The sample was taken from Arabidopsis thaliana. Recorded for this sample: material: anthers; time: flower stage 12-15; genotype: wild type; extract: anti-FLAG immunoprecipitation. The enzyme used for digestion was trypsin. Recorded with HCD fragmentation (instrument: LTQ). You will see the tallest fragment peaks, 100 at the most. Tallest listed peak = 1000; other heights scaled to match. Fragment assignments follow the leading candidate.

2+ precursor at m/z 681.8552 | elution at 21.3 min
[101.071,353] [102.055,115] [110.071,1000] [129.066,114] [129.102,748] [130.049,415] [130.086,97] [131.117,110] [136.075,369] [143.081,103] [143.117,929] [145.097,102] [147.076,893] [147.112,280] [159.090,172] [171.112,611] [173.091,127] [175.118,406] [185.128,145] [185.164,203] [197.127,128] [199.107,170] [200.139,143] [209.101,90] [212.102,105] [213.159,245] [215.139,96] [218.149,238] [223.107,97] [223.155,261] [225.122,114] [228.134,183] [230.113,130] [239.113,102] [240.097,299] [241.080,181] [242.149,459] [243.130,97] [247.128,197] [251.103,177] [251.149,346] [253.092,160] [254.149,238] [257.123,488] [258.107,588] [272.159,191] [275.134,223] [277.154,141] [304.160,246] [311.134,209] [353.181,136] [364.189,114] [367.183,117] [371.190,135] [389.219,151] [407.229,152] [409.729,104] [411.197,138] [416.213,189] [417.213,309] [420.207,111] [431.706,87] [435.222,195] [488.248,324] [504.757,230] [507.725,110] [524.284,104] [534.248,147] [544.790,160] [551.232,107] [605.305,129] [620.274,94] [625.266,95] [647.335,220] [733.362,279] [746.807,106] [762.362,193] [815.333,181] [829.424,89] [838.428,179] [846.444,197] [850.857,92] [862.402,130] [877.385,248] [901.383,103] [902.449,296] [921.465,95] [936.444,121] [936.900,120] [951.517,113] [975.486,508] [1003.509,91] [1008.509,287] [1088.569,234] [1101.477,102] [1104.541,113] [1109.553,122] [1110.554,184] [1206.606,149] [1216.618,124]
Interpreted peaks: y1 (147.076) | y2 (275.134) | b5 (605.305) | b6 (733.362) | b6^2 (367.183) | b7 (846.444) | b8 (975.486) | b8^2 (488.248) | b9 (1088.569) | b9^2 (544.790) | b10 (1216.618) | y1-H2O (129.066) | y1-NH3 (130.049) | y2-H2O (257.123) | y2-NH3 (258.107) | y3-NH3 (371.190) | b7-NH3 (829.424) | int(PEHQQ) (620.274) | immonium Q (101.071) | immonium E (102.055) | immonium H (110.071)
Peptide matches:
* LPEHQQIELQQ - 98%
PTMs: none
Formula: C59H95N17O20
Mass error: +1.4 ppm
Bond coverage: 6 of 10
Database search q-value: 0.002
Neutral mass: 1361.696 Da
Cleavage: one end was not made by the enzyme